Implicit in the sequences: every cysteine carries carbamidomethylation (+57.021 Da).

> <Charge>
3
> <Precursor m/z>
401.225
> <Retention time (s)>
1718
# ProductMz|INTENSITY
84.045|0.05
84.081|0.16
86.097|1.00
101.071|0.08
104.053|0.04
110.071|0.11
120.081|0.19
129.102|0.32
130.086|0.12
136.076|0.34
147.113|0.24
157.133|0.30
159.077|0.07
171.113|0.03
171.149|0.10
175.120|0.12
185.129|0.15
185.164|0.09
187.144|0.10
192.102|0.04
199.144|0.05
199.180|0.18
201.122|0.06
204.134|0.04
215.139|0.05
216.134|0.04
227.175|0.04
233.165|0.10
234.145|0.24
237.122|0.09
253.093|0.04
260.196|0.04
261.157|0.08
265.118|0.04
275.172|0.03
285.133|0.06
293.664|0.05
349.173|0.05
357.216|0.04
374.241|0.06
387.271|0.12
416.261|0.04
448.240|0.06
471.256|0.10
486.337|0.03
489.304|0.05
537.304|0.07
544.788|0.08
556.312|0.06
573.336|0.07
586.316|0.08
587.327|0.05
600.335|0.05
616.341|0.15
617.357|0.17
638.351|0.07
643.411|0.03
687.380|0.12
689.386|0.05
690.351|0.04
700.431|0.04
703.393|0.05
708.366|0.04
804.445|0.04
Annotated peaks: 147.113 (y1 +K); 234.145 (y2 +S); 349.173 (y3 +D); 448.240 (y4 +V); 804.445 (y7 +DKI); 471.256 (y8 2+ +H); 544.788 (y9 2+ +F); 261.157 (b2 +LF); 129.102 (y1-H2O); 130.086 (y1-NH3); 216.134 (y2-H2O); 233.165 (a2); 357.216 (internal DKI); 84.081 (Imm-K-NH3); 86.097 (Imm-L/I); 110.071 (Imm-H); 120.081 (Imm-F)
Candidates:
- LFHDKIVDSK - confident, 99%
Molecular formula: C55H88N14O16
Monoisotopic mass: 1200.6503 Da
Intensity explained: 45%
Bond coverage: 7 of 9
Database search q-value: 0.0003
Precursor neutral mass: 1200.653 Da
Order not fixed by the main ion series: D4-I6

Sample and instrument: The protease here was trypsin.